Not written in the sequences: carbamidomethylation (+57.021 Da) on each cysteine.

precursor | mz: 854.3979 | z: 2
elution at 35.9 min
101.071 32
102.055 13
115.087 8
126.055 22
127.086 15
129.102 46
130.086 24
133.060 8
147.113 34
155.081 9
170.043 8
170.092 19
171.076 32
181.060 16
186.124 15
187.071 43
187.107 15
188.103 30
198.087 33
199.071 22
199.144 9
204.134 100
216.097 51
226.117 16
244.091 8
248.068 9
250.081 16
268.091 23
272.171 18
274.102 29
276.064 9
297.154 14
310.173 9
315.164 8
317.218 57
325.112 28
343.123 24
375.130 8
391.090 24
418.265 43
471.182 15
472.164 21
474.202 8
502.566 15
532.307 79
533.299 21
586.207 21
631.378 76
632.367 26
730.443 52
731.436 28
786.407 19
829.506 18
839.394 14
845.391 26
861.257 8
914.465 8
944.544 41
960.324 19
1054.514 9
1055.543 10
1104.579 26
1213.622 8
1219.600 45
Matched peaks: y1 +K 147.11, y2 +G 204.13, y3 +L 317.22, y4 +T 418.27, y5 +N 532.31, y6 +V 631.38, y7 +V 730.44, y8 +V 829.51, y9 +D 944.54, y10 +C 1104.58, y11 +N[+0.9840] 1219.60, b2 +QS 216.10, y1-H2O 129.10, y1-NH3 130.09, y2-H2O 186.12, y2-NH3 187.11, b2-H2O 198.09, b2-NH3 199.07, b4-NH3 343.12, b5-H2O 471.18, b5-NH3 472.16, b6-H2O 586.21, b8-H2O 861.26, b9-H2O 960.32, a1 101.07, a2 188.10, prec-H2O^2 845.39, GE internal 187.07, VV internal 199.14, N[+0.9840]C-CO internal 248.07, SGE internal 274.10, N[+0.9840]C internal 276.06, VNT-H2O internal 297.15, VNT internal 315.16, CDV internal 375.13, N[+0.9840]CD internal 391.09, CDVV internal 474.20, imm E 102.06
Putative peptide: QSSGEN[+0.9840]CDVVVNTLGK (strong)
Formula: C68H114N20O29S
Calculated monoisotopic mass: 1706.7781 Da
Bonds covered: 12 of 15
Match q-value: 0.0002
Protein match: Polymeric immunoglobulin receptor (PIGR, P01833)
Order taken from the database: Q1-S2, S3-E5

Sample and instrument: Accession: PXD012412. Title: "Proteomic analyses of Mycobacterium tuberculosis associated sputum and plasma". Organisms in this study: Mycobacterium tuberculosis and Homo sapiens. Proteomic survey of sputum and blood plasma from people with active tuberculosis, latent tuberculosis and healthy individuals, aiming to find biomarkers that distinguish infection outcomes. Sample conditions: extract: FASP tryptic digest. Digested with trypsin. Instrument used: Q Exactive. Fragmentation used: HCD.